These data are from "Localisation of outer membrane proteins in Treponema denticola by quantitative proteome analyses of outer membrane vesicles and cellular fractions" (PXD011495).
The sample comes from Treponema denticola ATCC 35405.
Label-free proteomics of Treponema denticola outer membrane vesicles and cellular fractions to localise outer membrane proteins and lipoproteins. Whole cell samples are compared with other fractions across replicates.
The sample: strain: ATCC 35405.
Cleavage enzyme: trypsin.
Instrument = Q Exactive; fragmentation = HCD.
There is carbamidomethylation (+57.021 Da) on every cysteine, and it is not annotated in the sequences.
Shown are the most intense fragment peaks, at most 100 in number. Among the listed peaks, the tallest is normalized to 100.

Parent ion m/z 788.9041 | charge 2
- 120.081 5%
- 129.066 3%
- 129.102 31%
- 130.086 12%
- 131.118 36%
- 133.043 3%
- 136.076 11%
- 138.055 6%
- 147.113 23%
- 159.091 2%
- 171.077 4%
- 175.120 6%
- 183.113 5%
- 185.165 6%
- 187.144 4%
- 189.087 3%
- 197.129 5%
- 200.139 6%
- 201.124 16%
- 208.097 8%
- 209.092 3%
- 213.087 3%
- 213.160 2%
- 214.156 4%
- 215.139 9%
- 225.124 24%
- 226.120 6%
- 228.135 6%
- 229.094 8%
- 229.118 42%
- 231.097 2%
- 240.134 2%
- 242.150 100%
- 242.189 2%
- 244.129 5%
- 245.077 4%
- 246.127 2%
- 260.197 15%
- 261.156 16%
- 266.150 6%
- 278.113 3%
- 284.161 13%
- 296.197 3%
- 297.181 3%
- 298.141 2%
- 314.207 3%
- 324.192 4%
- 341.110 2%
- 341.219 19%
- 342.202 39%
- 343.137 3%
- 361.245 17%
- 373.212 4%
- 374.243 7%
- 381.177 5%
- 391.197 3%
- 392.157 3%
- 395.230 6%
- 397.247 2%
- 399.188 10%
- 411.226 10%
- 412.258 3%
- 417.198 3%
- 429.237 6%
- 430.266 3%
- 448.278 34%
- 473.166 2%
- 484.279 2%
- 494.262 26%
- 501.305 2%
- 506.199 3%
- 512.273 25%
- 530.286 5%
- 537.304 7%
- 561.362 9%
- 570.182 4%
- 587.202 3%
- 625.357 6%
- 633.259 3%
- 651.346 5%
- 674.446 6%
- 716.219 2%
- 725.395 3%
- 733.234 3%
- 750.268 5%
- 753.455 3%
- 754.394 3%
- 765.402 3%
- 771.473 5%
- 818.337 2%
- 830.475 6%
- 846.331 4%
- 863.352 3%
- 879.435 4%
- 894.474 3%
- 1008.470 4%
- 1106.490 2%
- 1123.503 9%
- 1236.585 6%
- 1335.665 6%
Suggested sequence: LQVIDENNNYLNK
Chance of being right: 99%
Modified residues: none
Formula: C68H109N19O24
Precursor error: +2.8 ppm
Share of listed intensity explained: 37%
Backbone bonds with an ion: 10 of 12
From protein: Glycosyl transferase, group 2 family protein (TDE_1422, Q73MT5)
Protein's organism: Treponema denticola
Observed mass: 1575.794 Da
Order not shown by the fragments: L1-Q2
Peak identities:
  129.102 y(1)-H2O
  130.086 y(1)-NH3
  136.076 immonium Y
  147.113 y(1)
  214.156 a(2)
  225.124 b(2)-NH3
  242.150 b(2)
  244.129 y(2)-NH3
  261.156 y(2)
  324.192 b(3)-NH3
  341.219 b(3)
  343.137 int. NNN
  374.243 y(3)
  391.197 int. NYL
  392.157 int. NNY
  473.166 int. DENN
  506.199 int. NNNY
  537.304 y(4)
  651.346 y(5)
  879.435 y(7)
  1008.470 y(8)
  1123.503 y(9)
  1236.585 y(10)
  1335.665 y(11)